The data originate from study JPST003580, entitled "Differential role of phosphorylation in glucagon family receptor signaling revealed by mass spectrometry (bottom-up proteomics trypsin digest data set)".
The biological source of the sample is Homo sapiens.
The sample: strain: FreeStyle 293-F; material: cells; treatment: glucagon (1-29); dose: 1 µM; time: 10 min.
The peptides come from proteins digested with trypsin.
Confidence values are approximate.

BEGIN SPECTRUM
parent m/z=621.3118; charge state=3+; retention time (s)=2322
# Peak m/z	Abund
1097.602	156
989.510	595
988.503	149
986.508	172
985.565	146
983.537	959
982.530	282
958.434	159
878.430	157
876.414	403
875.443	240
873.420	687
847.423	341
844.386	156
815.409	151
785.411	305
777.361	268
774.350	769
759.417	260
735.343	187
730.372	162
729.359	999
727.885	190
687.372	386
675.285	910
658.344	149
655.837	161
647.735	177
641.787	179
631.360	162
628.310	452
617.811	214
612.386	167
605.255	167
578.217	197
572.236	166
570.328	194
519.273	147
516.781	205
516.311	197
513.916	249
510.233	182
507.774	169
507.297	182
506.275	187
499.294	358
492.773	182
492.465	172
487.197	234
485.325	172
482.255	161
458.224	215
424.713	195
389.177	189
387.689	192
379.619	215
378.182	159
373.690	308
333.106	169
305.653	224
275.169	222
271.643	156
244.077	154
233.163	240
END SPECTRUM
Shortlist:
1. HHLGDDVVLFTTDGAHK (90%)
Mods: none; Calculated mass: 1860.9119 Da; Precursor mass error: +0.9 ppm
Peak annotations:
y6: 628.31
y7: 729.36
y8: 876.41
y9: 989.51
b6: 675.29
b7: 774.35
b8: 873.42
b9: 986.51
b11^2: 617.81
y5-NH3: 510.23
y6-H2O^2: 305.65
y15-H2O^2: 785.41